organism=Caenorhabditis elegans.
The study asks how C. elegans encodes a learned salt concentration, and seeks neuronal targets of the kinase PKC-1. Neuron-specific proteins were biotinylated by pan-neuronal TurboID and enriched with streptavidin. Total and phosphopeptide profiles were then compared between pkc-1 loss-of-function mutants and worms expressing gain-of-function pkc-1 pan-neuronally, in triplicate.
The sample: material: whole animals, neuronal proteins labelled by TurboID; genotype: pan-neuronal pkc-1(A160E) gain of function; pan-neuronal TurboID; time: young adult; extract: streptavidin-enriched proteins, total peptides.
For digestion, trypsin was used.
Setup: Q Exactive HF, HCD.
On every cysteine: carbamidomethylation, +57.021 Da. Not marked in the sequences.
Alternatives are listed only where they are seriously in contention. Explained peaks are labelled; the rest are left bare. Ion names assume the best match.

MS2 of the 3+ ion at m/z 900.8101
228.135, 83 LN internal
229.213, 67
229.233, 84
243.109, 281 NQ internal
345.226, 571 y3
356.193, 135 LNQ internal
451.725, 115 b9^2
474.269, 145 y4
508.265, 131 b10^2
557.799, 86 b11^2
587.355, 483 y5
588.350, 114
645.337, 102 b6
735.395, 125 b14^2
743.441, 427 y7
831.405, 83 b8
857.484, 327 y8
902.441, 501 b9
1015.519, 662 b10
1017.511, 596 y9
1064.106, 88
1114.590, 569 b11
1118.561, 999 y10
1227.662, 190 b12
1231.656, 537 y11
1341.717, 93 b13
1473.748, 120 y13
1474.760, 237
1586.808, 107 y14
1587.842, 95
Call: KQSGMIDAALVLNQLTCNGVLEGIR, 99%
Formula: C114H198N34O37S2
Precursor mass error: -0.5 ppm
Share of listed intensity explained: 92%
Backbone bonds with an ion: 15 of 24
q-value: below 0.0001
Neutral mass: 2699.408 Da